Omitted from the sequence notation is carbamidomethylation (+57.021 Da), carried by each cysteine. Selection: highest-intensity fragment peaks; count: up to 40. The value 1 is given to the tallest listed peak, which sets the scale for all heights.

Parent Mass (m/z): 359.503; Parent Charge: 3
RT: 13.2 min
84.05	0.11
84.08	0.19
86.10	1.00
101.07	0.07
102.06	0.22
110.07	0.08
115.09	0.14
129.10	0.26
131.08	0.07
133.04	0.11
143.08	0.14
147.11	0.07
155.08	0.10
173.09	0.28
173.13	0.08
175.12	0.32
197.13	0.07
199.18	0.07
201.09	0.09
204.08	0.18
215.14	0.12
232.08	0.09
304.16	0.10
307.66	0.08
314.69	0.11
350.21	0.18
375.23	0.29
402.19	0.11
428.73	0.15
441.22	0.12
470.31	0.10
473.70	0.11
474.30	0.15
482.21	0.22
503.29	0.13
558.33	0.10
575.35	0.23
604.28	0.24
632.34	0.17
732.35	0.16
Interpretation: ICAQYHER
Match probability: 99%
Close rivals: none found
Formula: C45H69N15O14S
Calculated monoisotopic mass: 1075.4869 Da
Matched intensity: 45%
Cleavages seen: 7 of 7
Stretches of unproven order: none
Ions assigned: 86.10: imm L/I, 175.12: y1, 604.28: y4, 482.21: y7^2+, 102.06: imm E, 732.35: y5, 441.22: y3, 133.04: imm C(cam), 473.70: y7-NH3^2+, 402.19: y6^2+, 84.05: imm E-H2O, 304.16: y2, 110.07: imm H, 101.07: imm Q

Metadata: Species sampled: Nasonia vitripennis. The proteins underwent trypsin digestion. Note that the instrument was Q Exactive HF.